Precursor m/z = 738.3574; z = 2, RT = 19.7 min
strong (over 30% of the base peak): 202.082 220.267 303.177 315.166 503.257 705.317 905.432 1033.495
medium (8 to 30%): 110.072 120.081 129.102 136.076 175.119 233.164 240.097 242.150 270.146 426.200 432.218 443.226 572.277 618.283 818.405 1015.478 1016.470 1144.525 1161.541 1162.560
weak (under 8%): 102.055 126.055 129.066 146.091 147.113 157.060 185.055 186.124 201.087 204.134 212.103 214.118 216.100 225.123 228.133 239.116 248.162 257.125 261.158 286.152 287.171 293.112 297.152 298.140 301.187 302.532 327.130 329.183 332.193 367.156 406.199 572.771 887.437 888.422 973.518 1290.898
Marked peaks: [(202.082, "b2"), (905.432, "y8"), (705.317, "y6"), (1033.495, "y9"), (503.257, "y4"), (315.166, "b3"), (303.177, "y2"), (818.405, "y7"), (1016.470, "y9-NH3"), (175.119, "y1"), (242.150, "int(LQ)"), (1144.525, "y10-NH3"), (1161.541, "y10"), (1015.478, "y9-H2O"), (618.283, "y5"), (432.218, "y3"), (572.277, "y10-H2O^2"), (443.226, "b4"), (426.200, "b4-NH3"), (185.055, "b2-NH3"), (257.125, "int(QQ)"), (572.771, "y10-NH3^2"), (102.055, "immonium E"), (298.140, "b3-NH3"), (286.152, "y2-NH3"), (287.171, "a3"), (201.087, "int(AE)"), (297.152, "b3-H2O"), (228.133, "int(NL)"), (216.100, "int(QS)"), (329.183, "int(QSI)")]
Peptide call: SNLQQSISDAEQR (prob. 0.99)
Monoisotopic mass: 1474.7012 Da | Precursor error: -0.6 ppm | Cleavages seen: 11 of 12 | Organism: Homo sapiens | Order taken from the database: S1-N2

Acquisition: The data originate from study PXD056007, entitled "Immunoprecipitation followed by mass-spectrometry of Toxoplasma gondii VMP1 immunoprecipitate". The sample under study is from Toxoplasma gondii RH. Sample details: strain: RH TIR1; material: tachyzoites grown in human foreskin fibroblasts; genotype: VMP1 auxin-inducible degron, HA-tagged; treatment: no auxin (IAA); time: 48 h post-infection; extract: anti-HA immunoprecipitate. Peptides were generated by digestion with trypsin. Acquired on Q Exactive HF with HCD.